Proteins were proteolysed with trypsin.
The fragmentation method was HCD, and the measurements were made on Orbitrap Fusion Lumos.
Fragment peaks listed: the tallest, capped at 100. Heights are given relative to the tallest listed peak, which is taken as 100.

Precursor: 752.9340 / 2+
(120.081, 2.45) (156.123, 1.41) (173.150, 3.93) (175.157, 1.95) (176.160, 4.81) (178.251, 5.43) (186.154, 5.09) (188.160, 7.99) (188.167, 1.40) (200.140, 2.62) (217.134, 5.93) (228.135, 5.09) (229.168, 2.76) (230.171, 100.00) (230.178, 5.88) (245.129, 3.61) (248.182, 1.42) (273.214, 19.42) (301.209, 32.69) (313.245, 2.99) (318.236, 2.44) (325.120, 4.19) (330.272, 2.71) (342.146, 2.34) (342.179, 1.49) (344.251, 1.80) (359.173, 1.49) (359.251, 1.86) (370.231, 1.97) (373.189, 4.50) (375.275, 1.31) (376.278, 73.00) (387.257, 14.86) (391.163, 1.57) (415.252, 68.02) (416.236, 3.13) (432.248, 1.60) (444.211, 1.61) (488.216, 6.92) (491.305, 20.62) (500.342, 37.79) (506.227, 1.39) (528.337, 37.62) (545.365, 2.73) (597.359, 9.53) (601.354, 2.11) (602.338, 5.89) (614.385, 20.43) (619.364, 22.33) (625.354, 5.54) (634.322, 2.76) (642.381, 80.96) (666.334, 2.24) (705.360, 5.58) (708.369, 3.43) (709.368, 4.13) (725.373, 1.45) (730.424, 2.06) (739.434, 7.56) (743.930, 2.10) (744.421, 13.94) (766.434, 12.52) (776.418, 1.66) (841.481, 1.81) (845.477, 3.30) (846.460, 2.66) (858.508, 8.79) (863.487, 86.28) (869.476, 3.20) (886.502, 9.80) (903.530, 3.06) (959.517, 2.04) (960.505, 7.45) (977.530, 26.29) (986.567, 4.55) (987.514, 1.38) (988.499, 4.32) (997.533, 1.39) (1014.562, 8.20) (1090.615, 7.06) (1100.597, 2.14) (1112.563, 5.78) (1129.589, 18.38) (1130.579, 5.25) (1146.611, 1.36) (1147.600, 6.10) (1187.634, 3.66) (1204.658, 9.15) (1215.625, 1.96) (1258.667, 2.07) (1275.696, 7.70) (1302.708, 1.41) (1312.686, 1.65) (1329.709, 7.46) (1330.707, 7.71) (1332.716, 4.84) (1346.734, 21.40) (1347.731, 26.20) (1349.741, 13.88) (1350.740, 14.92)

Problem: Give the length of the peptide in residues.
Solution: A total of 9 residues.

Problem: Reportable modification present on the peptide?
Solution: Yes. Modification(s): a TMT 6/10/11-plex tag on the N-terminus and a TMT 6/10/11-plex tag on K9.

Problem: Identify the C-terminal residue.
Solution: K, that is, lysine.

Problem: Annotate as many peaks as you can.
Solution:
* 376.278 = y1
* 491.305 = y2
* 619.364 = y3
* 766.434 = y4
* 863.487 = y5
* 432.248 = y5++
* 977.530 = y6
* 1090.615 = y7
* 1204.658 = y8
* 301.209 = b1
* 415.252 = b2
* 528.337 = b3
* 642.381 = b4
* 739.434 = b5
* 886.502 = b6
* 1014.562 = b7
* 1129.589 = b8
* 359.251 = y1-NH3
* 601.354 = y3-H2O
* 602.338 = y3-NH3
* 845.477 = y5-H2O
* 846.460 = y5-NH3
* 959.517 = y6-H2O
* 960.505 = y6-NH3
* 1187.634 = y8-NH3
* 625.354 = b4-NH3
* 869.476 = b6-NH3
* 997.533 = b7-NH3
* 1112.563 = b8-NH3
* 273.214 = a1
* 387.257 = a2
* 500.342 = a3
* 614.385 = a4
* 858.508 = a6
* 986.567 = a7
* 743.930 = parent-H2O++
* 744.421 = parent-NH3++
* 200.140 = internal NL-CO
* 217.134 = internal PF-CO
* 228.135 = internal NL
* 245.129 = internal PF
* 342.179 = internal NLN
* 359.173 = internal NPF
* 373.189 = internal PFQ
* 391.163 = internal FQD
* 488.216 = internal PFQD
* 120.081 = F immonium
* 230.171 = tag ion

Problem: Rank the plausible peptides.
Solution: (tmt)-ANLNPFQDK(tmt)
Posterior probability: 99%
Alternatives: -